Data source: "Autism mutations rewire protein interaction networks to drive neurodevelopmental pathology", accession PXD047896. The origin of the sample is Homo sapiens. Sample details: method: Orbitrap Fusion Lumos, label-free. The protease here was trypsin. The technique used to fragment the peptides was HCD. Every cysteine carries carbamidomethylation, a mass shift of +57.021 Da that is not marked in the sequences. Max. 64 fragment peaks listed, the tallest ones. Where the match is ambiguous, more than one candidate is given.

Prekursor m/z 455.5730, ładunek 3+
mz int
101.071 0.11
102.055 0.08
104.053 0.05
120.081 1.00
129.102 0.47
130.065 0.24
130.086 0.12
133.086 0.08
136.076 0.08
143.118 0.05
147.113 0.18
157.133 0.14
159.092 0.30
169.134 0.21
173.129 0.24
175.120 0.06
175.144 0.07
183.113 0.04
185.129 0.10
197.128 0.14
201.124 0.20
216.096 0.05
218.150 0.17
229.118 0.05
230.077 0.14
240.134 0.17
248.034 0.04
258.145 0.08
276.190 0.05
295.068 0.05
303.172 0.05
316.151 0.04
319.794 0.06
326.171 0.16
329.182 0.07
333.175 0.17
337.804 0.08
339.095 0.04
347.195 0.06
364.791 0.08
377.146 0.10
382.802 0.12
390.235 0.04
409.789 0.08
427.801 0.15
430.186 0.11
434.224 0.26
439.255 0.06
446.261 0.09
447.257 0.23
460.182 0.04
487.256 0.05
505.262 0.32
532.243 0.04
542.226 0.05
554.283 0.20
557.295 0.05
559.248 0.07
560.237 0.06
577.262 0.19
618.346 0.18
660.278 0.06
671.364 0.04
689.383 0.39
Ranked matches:
  TVDNFVALATGEK (almost certain)
Mods: none
Chemical formula: C60H97N15O21
Intensity explained: 54%
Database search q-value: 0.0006
Species: Homo sapiens
Measured neutral mass: 1363.697 Da
Stretches of unproven order: T1-V2, N4-F5, G11-E12
Fragment assignments:
mz,ion
102.055,immonium E
120.081,immonium F
129.102,y1-H2O
130.086,y1-NH3
147.113,y1
157.133,internal AL-CO
173.129,a2
183.113,b2-H2O
185.129,internal AL
201.124,b2
230.077,internal DN
258.145,y2-H2O
316.151,b3
333.175,y3
377.146,internal DNF
434.224,y4
487.256,y5-H2O
505.262,y5
559.248,b5-H2O
560.237,b5-NH3
577.262,b5
618.346,y6
689.383,y7